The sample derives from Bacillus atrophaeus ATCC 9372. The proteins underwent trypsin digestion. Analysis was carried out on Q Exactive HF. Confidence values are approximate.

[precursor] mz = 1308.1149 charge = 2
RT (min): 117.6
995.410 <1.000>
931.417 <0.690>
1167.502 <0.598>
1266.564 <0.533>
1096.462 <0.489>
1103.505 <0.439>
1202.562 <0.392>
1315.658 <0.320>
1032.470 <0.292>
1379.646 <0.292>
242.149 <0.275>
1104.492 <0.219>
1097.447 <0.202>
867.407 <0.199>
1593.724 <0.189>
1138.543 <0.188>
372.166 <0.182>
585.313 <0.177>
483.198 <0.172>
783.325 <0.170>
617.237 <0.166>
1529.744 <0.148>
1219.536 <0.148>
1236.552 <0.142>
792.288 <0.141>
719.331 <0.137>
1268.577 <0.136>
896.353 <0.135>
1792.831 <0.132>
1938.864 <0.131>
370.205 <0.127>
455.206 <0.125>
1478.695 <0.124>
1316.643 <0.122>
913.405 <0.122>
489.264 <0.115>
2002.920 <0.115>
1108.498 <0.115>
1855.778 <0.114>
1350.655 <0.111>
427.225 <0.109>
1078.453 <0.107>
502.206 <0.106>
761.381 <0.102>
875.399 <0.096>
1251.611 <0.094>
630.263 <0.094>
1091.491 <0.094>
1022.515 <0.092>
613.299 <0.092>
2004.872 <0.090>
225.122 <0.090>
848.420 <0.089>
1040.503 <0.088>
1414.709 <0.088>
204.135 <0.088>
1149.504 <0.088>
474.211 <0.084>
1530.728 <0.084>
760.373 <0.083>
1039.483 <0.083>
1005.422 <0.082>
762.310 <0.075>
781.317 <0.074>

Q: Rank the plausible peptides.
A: IQQGWFDFDVIVATPDM[Oxidation]M[Oxidation]GEVGK (99%)

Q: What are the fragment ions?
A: 204.135 y2, 225.122 b2-NH3, 242.149 b2, 370.205 b3, 372.166 int. QGW, 427.225 b4, 489.264 y5, 585.313 a5, 613.299 b5, 719.331 y7-CH4SO, 760.373 b6, 783.325 y7, 875.399 b7, 931.417 y9-CH4SO, 995.410 y9, 1005.422 b8-NH3, 1078.453 y10-H2O, 1096.462 y10, 1149.504 y11-H2O, 1167.502 y11, 1202.562 y12-CH4SO, 1219.536 b10-NH3, 1236.552 b10, 1266.564 y12, 1379.646 y13, 1414.709 y14-CH4SO, 1478.695 y14, 1529.744 y15-CH4SO, 1593.724 y15, 2002.920 y18

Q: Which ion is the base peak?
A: m/z: 995.410 | Ion: y9 | Description: the last 9 residues (PDMMGEVGK), charge 1+

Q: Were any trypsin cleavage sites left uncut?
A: Zero.